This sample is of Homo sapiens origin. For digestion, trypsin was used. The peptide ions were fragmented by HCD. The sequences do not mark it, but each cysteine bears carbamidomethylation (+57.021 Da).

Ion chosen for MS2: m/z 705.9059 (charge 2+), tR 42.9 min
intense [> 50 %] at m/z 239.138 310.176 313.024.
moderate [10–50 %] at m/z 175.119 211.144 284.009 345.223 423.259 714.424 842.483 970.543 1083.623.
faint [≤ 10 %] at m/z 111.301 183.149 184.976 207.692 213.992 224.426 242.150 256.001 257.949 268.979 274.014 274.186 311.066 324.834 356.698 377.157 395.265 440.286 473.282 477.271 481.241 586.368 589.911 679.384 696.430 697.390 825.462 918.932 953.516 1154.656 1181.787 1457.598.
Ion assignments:
  310.176 b3-H2O
  239.138 b2-H2O
  842.483 y7
  970.543 y8
  175.119 y1
  423.259 b4-H2O
  714.424 y6
  345.223 y3
  1083.623 y9
  586.368 y5
  1154.656 y10
  473.282 y4
  274.186 y2
  953.516 y8-NH3
  242.150 int LQ
  697.390 b6
  679.384 b6-H2O
Candidate sequences: {"(+42.01)-TLALQQQLQAVR": "firm"}
PTMs: acetylation on the N-terminus; Molecular formula: C61H107N19O19; Calculated mass: 1409.7991 Da; Mass error: -1.3 ppm; Explained intensity: 52%